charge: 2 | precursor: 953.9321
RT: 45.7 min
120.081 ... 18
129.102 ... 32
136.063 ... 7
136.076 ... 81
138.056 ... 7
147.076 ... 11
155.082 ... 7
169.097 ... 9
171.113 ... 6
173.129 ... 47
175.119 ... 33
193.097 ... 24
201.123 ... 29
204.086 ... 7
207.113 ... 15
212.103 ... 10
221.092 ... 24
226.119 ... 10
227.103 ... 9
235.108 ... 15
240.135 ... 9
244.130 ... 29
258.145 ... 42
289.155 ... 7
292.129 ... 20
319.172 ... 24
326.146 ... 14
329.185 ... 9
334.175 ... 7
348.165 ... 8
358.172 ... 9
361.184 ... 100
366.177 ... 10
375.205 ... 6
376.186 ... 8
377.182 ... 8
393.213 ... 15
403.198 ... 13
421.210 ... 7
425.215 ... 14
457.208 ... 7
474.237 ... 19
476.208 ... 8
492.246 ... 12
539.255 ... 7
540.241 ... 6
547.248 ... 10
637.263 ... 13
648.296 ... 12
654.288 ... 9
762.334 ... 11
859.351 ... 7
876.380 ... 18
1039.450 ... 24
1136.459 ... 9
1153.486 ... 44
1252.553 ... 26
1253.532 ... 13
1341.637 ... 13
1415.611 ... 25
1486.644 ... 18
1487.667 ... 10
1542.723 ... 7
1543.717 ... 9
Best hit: SLGYAYVNYNNTADGER
Assignment confidence: 99%
Modified residues: none; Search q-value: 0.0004; Precursor neutral mass: 1905.850 Da; Residues the ladder does not order: S1-L2, G15-E16
Assignments:
- Imm-Y, 136.076
- int(LG), 171.113
- a2, 173.129
- y1, 175.119
- int(GY-CO), 193.097
- b2, 201.123
- int(YA-CO), 207.113
- int(GY), 221.092
- int(YA), 235.108
- b3-H2O, 240.135
- b3, 258.145
- int(GYA), 292.129
- int(LGY), 334.175
- y3, 361.184
- int(YVN), 377.182
- a4, 393.213
- b4-H2O, 403.198
- b4, 421.210
- b5-H2O, 474.237
- y4, 476.208
- b5, 492.246
- int(YVNY), 540.241
- y5, 547.248
- y6, 648.296
- y7, 762.334
- y8-NH3, 859.351
- y8, 876.380
- y9, 1039.450
- y10-NH3, 1136.459
- y10, 1153.486
- y11, 1252.553
- y12, 1415.611
- y13, 1486.644

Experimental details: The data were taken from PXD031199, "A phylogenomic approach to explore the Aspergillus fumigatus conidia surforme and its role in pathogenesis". Conditions of this sample: material: conidial surface peptides (trypsin shaving); medium: potato dextrose agar. Digestion of the proteins employed trypsin. The mass spectrometer was Q Exactive HF.